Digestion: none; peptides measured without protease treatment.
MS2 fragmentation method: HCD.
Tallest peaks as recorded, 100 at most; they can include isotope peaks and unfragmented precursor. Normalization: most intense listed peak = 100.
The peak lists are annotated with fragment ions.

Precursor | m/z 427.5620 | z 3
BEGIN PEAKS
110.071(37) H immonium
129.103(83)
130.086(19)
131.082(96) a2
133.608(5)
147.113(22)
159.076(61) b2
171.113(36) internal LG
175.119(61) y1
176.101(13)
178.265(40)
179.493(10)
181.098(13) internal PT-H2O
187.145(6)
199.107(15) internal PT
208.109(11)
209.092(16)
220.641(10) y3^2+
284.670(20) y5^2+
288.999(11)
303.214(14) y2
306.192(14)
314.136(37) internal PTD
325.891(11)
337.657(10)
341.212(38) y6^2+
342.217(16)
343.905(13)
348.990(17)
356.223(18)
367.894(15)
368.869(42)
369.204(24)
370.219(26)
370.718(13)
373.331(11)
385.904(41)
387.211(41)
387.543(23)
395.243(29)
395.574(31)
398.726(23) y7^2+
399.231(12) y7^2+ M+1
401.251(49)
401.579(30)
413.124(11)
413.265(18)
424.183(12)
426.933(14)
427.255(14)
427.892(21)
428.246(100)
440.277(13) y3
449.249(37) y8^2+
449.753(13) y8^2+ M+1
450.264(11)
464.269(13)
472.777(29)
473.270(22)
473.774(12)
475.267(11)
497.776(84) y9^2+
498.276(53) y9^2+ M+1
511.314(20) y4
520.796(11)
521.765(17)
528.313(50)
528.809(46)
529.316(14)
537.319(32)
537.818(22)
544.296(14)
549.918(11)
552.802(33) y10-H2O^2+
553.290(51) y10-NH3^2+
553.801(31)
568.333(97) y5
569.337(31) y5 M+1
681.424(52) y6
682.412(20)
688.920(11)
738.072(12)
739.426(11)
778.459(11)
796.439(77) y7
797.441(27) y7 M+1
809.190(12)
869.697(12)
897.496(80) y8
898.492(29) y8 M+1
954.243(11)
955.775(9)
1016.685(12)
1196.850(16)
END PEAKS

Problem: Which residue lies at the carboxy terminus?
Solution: Arginine, i.e. R.

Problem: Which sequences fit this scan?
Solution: SAQPTDLGAHKR - 99%

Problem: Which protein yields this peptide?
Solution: Interferon regulatory factor 2-binding protein 2 (IRF2BP2, Q7Z5L9), residues 226 to 237.

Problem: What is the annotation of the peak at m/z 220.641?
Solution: Peak at m/z 220.641, assigned y3^2+: the last 3 residues (HKR), charge 2+.

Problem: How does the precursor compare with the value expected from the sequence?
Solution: Theoretical m/z 427.5617; mass error +0.7 ppm.

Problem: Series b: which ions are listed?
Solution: b2.